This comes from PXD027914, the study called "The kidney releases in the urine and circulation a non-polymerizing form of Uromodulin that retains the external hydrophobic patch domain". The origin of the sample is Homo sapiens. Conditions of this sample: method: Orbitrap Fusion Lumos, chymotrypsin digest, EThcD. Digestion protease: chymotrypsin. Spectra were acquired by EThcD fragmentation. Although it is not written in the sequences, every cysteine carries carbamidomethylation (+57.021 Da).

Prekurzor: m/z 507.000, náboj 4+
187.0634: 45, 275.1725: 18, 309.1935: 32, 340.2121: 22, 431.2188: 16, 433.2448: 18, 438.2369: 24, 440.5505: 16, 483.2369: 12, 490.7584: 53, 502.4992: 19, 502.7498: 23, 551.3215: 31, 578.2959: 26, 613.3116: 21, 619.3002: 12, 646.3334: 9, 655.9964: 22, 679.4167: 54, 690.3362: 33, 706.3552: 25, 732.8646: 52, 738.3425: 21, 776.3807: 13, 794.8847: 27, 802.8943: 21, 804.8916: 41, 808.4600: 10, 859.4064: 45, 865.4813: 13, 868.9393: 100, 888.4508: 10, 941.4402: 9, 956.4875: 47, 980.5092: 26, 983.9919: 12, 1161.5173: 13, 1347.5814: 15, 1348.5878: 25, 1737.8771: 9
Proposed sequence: KYEIKEGDCPVQSGKTW
ID confidence: 0.99
PTMs: only the fixed ones
Calculated monoisotopic mass: 2023.9673 Da
Backbone bonds with an ion: 14 of 16
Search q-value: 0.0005
Protein match: Kininogen-1 (KNG1, P01042)
Residues: 75-91
Peak labels:
c2: 309.19
c5^2: 340.21
c7^2: 433.24
c3: 438.24
b11^3: 440.55
b12^3: 483.24
c8^2: 490.76
p-H2O^4: 502.50
p-NH3^4: 502.75
c4: 551.32
y5: 578.30
c16^3: 613.31
c10^2: 619.30
c5: 679.42
z6: 690.34
y6: 706.36
c12^2: 732.86
z13^2: 738.34
c13^2: 776.38
z14^2: 794.88
y14^2: 802.89
c14^2: 804.89
c6: 808.46
z15^2: 859.41
c7: 865.48
c15^2: 868.94
c8: 980.51
z10: 1161.52
z12: 1347.58
z12+H: 1348.59